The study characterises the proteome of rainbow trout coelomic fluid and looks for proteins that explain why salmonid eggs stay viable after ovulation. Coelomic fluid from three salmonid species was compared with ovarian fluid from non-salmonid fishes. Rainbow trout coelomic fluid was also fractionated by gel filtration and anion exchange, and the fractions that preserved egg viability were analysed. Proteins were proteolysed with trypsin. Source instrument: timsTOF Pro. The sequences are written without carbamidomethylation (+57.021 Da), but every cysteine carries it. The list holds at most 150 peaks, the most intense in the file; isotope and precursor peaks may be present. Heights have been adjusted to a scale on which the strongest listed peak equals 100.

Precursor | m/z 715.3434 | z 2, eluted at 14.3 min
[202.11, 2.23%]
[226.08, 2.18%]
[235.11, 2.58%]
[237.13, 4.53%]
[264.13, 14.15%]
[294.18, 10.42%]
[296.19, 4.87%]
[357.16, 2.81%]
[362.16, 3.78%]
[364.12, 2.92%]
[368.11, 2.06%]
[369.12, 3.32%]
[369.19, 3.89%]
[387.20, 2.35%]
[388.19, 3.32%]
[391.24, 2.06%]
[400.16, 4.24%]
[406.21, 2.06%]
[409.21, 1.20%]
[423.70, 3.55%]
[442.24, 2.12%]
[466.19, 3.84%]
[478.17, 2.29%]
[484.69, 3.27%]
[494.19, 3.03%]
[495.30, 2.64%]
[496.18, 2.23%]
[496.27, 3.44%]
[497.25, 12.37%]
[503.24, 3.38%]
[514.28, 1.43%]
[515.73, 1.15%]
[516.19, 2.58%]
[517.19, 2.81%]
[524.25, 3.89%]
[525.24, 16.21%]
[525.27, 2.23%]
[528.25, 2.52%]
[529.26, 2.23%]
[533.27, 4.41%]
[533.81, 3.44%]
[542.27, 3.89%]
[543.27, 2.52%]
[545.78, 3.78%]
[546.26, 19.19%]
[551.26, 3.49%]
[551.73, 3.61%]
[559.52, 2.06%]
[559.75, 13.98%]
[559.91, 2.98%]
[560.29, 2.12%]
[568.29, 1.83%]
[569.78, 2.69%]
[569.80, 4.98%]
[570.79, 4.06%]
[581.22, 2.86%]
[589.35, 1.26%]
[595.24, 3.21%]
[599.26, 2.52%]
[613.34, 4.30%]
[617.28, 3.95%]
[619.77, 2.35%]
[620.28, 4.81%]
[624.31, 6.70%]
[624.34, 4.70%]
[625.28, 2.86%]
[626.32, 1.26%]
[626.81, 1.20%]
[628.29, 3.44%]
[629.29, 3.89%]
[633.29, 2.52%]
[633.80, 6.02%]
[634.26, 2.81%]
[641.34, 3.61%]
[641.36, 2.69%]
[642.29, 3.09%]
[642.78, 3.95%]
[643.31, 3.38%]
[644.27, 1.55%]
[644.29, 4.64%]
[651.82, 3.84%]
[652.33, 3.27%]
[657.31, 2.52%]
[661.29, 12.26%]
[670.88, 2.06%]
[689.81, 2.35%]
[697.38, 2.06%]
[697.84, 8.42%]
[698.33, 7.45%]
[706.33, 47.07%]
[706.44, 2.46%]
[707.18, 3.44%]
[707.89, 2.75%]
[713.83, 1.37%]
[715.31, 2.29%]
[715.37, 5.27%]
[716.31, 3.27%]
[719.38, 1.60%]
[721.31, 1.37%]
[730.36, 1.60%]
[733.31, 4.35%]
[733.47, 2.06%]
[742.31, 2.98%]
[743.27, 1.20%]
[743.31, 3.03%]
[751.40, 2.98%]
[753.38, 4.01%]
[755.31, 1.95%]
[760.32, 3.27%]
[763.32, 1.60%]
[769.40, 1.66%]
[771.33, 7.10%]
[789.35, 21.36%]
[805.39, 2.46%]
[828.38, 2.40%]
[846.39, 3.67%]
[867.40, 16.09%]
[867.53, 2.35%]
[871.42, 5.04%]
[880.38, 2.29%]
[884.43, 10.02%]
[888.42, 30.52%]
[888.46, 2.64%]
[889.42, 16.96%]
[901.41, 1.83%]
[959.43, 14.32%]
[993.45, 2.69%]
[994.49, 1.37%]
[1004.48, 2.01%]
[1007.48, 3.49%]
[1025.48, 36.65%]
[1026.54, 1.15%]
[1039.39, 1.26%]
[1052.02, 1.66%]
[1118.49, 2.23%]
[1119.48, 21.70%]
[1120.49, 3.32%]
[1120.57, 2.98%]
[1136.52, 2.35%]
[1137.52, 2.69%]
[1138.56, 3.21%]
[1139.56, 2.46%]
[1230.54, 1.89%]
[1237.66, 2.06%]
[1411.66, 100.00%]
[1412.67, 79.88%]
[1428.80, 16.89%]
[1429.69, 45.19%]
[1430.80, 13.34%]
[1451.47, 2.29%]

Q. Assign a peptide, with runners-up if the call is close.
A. QYLHVQDHDFK
Reliability: 0.99

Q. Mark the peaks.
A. a2 (264.13) | y2 (294.18) | b3-H2O (387.20) | b3-NH3 (388.19) | internal-HDF (400.16) | y3 (409.21) | a4 (514.28) | b4-NH3 (525.24) | y4-H2O (528.25) | b4 (542.27) | b4 M+1 (543.27) | y4 (546.26) | b9-H2O++ (559.75) | y9++ (569.78) | b5-NH3 (624.31) | b10-H2O++ (633.29) | b5 (641.34) | b10++ (642.29) | y5-NH3 (644.27) | y5 (661.29) | precursor-H2O++ (706.33) | b6 (769.40) | y6-H2O (771.33) | y6 (789.35) | b7-NH3 (867.40) | b7 (884.43) | y7 (888.42) | y7 M+1 (889.42) | y8-H2O (1007.48) | y8 (1025.48) | b9-H2O (1118.49) | b9-NH3 (1119.48) | b9-NH3 M+1 (1120.49) | y9-H2O (1120.57) | b9 (1136.52) | b9 M+1 (1137.52) | y9 (1138.56) | y9 M+1 (1139.56)

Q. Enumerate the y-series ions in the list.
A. y2, y3, y4, y5, y6, y7, y8 and y9.

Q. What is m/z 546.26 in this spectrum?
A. m/z 546.26 is assigned as y4, that is, the last 4 residues (HDFK), charge 1+.

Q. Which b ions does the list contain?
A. b4, b5, b6, b7, b9 and b10.

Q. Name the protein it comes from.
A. Complement C3 (LOC106569365, A0A1S3LZ12, Salmo salar), residues 234 to 244.